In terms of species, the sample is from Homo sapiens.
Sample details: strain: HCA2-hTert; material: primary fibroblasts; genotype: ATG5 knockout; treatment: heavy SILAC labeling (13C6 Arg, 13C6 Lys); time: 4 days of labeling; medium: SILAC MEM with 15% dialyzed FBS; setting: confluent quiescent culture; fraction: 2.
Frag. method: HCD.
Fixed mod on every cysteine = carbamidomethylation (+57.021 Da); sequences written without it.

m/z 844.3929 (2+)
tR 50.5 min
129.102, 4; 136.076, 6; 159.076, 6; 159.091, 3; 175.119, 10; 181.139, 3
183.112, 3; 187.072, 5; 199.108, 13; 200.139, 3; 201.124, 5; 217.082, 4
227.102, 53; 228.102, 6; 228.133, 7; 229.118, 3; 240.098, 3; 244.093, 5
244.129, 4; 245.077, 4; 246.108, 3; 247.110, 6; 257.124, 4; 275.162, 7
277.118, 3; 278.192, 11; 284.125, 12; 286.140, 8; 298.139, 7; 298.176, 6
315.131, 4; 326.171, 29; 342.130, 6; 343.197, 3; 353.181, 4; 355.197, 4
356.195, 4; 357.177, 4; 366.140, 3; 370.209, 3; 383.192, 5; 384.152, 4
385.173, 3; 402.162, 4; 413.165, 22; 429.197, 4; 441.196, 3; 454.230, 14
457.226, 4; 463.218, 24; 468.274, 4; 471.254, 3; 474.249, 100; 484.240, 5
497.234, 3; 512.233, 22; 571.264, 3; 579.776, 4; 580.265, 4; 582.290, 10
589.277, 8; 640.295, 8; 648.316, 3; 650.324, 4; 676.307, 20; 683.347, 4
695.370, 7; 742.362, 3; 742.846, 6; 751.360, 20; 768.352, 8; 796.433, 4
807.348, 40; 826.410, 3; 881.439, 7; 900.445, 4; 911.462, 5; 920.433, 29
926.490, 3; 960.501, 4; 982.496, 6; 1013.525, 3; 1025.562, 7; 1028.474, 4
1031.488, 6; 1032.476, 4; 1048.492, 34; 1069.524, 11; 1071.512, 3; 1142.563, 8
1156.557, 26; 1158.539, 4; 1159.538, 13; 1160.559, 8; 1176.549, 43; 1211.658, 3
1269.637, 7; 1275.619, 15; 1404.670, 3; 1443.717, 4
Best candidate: ADPEVQQIMSDPAMR
Conf.: high
Chemical formula: C69H114N20O25S2 | Theoretical neutral mass: 1686.7705 Da | Matched intensity: 66% | Protein: Stress-induced-phosphoprotein 1 (STIP1, P31948) | Residues: 491-505 | Species: Homo sapiens
Annotation:
m/z 159.076: a2
m/z 175.119: y1
m/z 187.072: b2
m/z 199.108: PE-CO internal
m/z 200.139: VQ-CO internal
m/z 201.124: EV-CO internal
m/z 227.102: PE internal
m/z 228.133: VQ internal
m/z 229.118: EV internal
m/z 257.124: QQ internal
m/z 284.125: b3
m/z 326.171: PEV internal
m/z 342.130: DPE internal
m/z 356.195: VQQ internal
m/z 357.177: EVQ internal
m/z 370.209: QQI internal
m/z 385.173: a4
m/z 413.165: b4
m/z 441.196: DPEV internal
m/z 454.230: PEVQ internal
m/z 457.226: y4-NH3
m/z 474.249: y4
m/z 484.240: a5
m/z 512.233: b5
m/z 571.264: y5-H2O
m/z 579.776: y10-H2O^2
m/z 580.265: y10-NH3^2
m/z 582.290: PEVQQ internal
m/z 589.277: y5
m/z 640.295: b6
m/z 676.307: y6
m/z 695.370: PEVQQI internal
m/z 742.362: y13-H2O^2
m/z 742.846: y13-NH3^2
m/z 751.360: y13^2
m/z 768.352: b7
m/z 807.348: y7
m/z 881.439: b8
m/z 920.433: y8
m/z 1048.492: y9
m/z 1158.539: y10-H2O
m/z 1176.549: y10
m/z 1275.619: y11
m/z 1404.670: y12